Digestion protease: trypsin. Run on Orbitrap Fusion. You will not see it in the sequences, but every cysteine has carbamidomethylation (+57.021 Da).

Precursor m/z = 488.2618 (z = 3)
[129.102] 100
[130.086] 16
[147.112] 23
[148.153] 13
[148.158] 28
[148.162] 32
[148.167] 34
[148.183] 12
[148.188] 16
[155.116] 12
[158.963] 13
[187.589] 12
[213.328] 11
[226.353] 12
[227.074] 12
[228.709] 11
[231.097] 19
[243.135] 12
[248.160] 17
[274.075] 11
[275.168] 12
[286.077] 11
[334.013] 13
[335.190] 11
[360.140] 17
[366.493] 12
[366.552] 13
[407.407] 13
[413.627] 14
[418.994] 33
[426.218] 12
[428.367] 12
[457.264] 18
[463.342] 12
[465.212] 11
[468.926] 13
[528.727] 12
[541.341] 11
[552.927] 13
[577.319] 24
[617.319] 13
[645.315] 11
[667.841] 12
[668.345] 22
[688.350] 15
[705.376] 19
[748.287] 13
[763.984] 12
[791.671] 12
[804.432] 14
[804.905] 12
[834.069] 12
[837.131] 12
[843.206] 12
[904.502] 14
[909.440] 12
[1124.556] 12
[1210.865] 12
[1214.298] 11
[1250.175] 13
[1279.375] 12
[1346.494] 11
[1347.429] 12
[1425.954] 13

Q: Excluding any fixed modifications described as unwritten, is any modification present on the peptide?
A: No, nothing to report.

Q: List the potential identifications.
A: KTEEAAKQLESTK
Match confidence: 99%

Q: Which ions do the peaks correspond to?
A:
129.10 y1-H2O
577.32 y5
147.11 y1
705.38 y6
248.16 y2
130.09 y1-NH3
688.35 y6-NH3
904.50 y8
617.32 y11²⁺
667.84 y12²⁺
335.19 y3

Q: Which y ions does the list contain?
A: y1, y2, y3, y5, y6, y8, y11 and y12.

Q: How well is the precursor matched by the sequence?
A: The calculated m/z equals 488.2631; accordingly, the error equals -2.7 ppm.